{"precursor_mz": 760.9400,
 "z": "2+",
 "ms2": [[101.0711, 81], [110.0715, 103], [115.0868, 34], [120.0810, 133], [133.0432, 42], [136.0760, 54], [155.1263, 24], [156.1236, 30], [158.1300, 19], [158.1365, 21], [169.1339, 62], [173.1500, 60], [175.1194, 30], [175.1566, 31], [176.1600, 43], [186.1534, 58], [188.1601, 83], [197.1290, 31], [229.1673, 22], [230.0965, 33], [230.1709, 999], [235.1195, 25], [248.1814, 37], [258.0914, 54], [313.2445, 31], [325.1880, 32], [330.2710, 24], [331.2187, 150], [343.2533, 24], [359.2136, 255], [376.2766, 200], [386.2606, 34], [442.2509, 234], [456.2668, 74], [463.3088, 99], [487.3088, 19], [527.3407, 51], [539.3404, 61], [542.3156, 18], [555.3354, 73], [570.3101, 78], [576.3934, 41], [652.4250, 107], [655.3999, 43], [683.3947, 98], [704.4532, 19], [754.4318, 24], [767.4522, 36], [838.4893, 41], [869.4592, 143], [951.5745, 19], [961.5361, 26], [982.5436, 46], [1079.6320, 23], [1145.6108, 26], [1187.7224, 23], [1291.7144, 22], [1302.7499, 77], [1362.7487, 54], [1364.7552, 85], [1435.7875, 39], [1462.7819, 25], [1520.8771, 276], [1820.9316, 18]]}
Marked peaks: tag ion (230.1709), p (1520.8771), b2 (442.2509), y1 (376.2766), b6 (869.4592), y3 (652.4250), b4 (683.3947), imm(Q) (101.0711), b3 (570.3101), y2 (539.3404), imm(Y) (136.0760), b7 (982.5436), a4 (655.3999), y5 (838.4893), y4 (767.4522), b8 (1145.6108), b5 (754.4318), y7 (1079.6320), y6 (951.5745), a3 (542.3156)
Ranking: {"[+229.1629]-PDQLADLYK[+229.1629]": "99%"}
Modifications: a TMT 6/10/11-plex tag on the N-terminus and a TMT 6/10/11-plex tag on K9 | Bond coverage: 7 of 8 | Protein match: Alpha-enolase (ENO1, P06733) | Protein positions: 273-281 | Protein's organism: Homo sapiens | Stretches of unproven order: P1-D2

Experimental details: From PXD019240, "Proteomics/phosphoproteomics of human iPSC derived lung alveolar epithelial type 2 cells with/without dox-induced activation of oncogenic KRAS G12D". The sample comes from Homo sapiens. Protein cleavage by trypsin. Spectrometer: Q Exactive HF-X. Note that fragments of known charge are reported as if singly charged.